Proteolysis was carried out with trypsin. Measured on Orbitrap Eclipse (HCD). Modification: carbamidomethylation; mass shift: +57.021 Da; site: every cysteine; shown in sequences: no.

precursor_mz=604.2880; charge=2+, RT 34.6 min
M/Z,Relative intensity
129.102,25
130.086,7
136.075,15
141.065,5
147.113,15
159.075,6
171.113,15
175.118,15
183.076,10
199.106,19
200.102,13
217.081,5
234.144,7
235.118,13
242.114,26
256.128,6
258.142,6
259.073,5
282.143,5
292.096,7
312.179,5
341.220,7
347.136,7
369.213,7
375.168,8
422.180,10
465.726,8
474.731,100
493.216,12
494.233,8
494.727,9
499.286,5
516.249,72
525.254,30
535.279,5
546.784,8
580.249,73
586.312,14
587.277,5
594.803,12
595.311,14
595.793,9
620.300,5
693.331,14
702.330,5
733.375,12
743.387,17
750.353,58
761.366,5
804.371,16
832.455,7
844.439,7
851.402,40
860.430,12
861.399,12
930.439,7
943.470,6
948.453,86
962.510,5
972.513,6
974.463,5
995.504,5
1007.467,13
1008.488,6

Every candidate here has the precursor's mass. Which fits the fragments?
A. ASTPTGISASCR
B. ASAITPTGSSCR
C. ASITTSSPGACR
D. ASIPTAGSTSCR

ASTPTGISASCR, choice A. Ion matches (b and y): 11 for A, 4 for B, 3 for C and 5 for D.

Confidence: 99%
Interpreted peaks: y1 = 175.12, y3 = 422.18, y4 = 493.22, y5 = 580.25, y6 = 693.33, y7 = 750.35, y8 = 851.40, y9 = 948.45, y9 2+ = 474.73, y10 2+ = 525.25, b2 = 159.08, y9-H2O = 930.44, y9-H2O 2+ = 465.73, y10-H2O 2+ = 516.25, b2-H2O = 141.07, b3-H2O = 242.11, internal-GI = 171.11, internal-TP = 199.11, internal-PTG = 256.13, internal-GIS = 258.14, internal-PTGI = 369.21